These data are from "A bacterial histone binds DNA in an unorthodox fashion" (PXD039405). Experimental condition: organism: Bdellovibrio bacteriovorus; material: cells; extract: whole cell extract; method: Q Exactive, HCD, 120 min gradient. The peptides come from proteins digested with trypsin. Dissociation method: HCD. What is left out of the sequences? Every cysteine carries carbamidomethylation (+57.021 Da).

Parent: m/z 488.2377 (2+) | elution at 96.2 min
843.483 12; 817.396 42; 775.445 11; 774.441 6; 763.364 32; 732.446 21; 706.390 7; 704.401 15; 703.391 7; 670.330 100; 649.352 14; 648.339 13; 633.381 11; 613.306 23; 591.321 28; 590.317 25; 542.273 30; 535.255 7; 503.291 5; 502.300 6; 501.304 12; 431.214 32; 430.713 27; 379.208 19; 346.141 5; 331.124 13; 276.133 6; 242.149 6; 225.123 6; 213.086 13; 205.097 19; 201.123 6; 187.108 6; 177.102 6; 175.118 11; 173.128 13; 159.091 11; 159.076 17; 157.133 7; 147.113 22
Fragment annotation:
175.118  y1 +R
379.208  y3 +FG
542.273  y4 +Y
613.306  y5 +A
670.330  y6 +G
817.396  y7 +F
159.076  b2 +SA
276.133  AFG internal
ID: SAFGAYFGR
Estimated confidence: very strong
Molecular formula: C46H62N12O12 | Theoretical neutral mass: 974.4610 Da | Source protein: Major outer membrane protein (B9G79_16175, A0A1Z3NBZ9) | Protein positions: 81-89 | Species: Bdellovibrio bacteriovorus | Observed mass: 974.461 Da | Peptide ends: one end was not made by the enzyme | Order taken from the database: S1-A2, F7-G8